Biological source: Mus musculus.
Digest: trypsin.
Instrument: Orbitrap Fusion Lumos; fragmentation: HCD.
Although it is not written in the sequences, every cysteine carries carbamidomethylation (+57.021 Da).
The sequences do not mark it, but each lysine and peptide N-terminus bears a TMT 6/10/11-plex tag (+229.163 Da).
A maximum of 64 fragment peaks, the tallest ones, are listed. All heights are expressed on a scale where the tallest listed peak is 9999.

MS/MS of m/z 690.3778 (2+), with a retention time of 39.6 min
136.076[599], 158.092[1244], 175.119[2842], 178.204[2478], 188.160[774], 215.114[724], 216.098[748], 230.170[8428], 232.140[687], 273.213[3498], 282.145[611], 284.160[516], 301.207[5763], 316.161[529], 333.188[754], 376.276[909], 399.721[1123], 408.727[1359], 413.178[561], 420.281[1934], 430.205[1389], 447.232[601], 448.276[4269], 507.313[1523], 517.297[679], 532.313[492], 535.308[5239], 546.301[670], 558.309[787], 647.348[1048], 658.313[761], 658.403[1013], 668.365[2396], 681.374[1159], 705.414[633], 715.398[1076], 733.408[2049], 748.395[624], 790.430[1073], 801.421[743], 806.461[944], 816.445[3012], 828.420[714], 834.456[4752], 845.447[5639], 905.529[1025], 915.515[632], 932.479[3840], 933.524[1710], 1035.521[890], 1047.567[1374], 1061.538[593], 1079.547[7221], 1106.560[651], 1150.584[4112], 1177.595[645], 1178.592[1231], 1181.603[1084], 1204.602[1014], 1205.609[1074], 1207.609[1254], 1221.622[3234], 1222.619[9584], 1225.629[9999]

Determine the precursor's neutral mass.
The calculation (m/z − 1.00728) × 2 returns 1378.741 Da.

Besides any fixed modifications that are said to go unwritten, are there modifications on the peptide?
Negative.

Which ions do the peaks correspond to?
y1 175.12
y2 232.14
y3 333.19
y4 447.23
y5 546.30
y6 647.35
y7 748.40
y8 845.45
y9 932.48
y10 1079.55
b1 301.21
b2 448.28
b3 535.31
b5 733.41
b6 834.46
b7 933.52
b8 1047.57
y1-NH3 158.09
y2-NH3 215.11
y3-NH3 316.16
y4-NH3 430.21
y8-NH3 828.42
y10-H2O 1061.54
b3-H2O 517.30
b5-H2O 715.40
b6-H2O 816.45
b7-H2O 915.52
a1 273.21
a2 420.28
a3 507.31
a5 705.41
a6 806.46
a7 905.53
parent-H2O++ 681.37
internal NT 216.10
cleaved tag 230.17

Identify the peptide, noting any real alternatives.
  AFSPTTVNTGR, 0.99

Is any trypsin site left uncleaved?
No site was missed.

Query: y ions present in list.
y1, y2, y3, y4, y5, y6, y7, y8, y9 and y10.

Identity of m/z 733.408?
m/z 733.408 is labelled b5, which refers to the first 5 residues (AFSPT), charge 1+.

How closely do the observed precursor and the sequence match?
Expected m/z 690.3777; deviation +0.2 ppm.